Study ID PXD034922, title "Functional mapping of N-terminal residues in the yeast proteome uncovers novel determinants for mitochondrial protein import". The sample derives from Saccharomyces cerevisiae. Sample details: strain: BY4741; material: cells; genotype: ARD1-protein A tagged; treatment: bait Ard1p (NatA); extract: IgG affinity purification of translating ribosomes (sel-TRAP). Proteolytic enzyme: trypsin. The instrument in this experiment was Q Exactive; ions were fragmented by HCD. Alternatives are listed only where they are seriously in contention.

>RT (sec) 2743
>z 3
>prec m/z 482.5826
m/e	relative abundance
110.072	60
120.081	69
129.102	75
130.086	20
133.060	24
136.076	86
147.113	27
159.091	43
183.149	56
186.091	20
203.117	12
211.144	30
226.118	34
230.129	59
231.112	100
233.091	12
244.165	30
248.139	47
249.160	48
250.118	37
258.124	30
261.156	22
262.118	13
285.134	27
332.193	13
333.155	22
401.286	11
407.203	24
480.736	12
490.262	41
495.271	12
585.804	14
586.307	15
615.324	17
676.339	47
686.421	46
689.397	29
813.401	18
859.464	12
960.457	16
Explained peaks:
y_1+	147.113
y_2+	261.156
y_3+	332.193
y_5+	490.262
y_6+	676.339
y_7+	813.401
y_7++	407.203
y_8+	960.457
y_8++	480.736
y_10++	585.804
y_1-H2O+	129.102
y_1-NH3+	130.086
b_2-H2O+	258.124
b_5-H2O+	615.324
a_2+	248.139
int. PIFH	495.271
H immonium	110.072
F immonium	120.081
W immonium	159.091
y_10++ isotope	586.307
Candidate: QFPIFHWSAANK
Confidence in the match: 0.99
Competing matches: none found
Elemental formula: C70H96N18O16 | Theoretical neutral mass: 1444.7252 Da | Precursor mass error: +0.6 ppm | Matched intensity: 47% | Source protein: COPII coat assembly protein SEC16 (SEC16, P48415) | Organism: Saccharomyces cerevisiae